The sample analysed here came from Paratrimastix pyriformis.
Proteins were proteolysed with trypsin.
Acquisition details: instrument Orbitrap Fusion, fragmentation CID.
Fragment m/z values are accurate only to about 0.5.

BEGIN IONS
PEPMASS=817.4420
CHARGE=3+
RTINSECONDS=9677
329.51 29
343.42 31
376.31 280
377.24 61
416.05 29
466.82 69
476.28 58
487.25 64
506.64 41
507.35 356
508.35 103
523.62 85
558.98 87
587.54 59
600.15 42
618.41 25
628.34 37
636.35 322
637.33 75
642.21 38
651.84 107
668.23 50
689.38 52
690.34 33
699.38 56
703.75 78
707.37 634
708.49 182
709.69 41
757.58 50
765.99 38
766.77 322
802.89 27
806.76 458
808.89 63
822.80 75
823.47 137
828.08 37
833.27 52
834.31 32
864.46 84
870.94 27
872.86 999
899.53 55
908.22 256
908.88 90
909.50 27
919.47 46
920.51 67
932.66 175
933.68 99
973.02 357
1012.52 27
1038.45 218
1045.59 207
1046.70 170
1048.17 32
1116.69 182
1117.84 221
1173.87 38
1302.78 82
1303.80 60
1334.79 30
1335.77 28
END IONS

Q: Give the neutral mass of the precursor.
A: 2449.304 Da, obtained as 3 × (m/z − 1.00728).

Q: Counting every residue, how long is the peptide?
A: 18 residues in total.

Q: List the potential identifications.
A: [TMT6plex]-VFPMEVIAGENDLVAEMK[TMT6plex]
Posterior probability: 0.99

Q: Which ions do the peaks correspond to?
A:
  376.31 y1
  377.24 y1 M+1
  476.28 b2
  507.35 y2
  508.35 y2 M+1
  523.62 b7(2+)
  558.98 b8(2+)
  587.54 b9(2+)
  618.41 y3-H2O
  636.35 y3
  637.33 y3 M+1
  651.84 b10(2+)
  689.38 y4-H2O
  707.37 y4
  708.49 y4 M+1
  766.77 b12(2+)
  872.86 b14(2+)
  908.22 b15(2+)
  919.47 y6
  932.66 b6
  933.68 b6 M+1
  1038.45 b17(2+)
  1045.59 b7
  1046.70 b7 M+1
  1116.69 b8
  1302.78 b10
  1303.80 b10 M+1
  1334.79 y10
  1335.77 y10 M+1

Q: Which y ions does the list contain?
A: y1, y2, y3, y4, y6 and y10.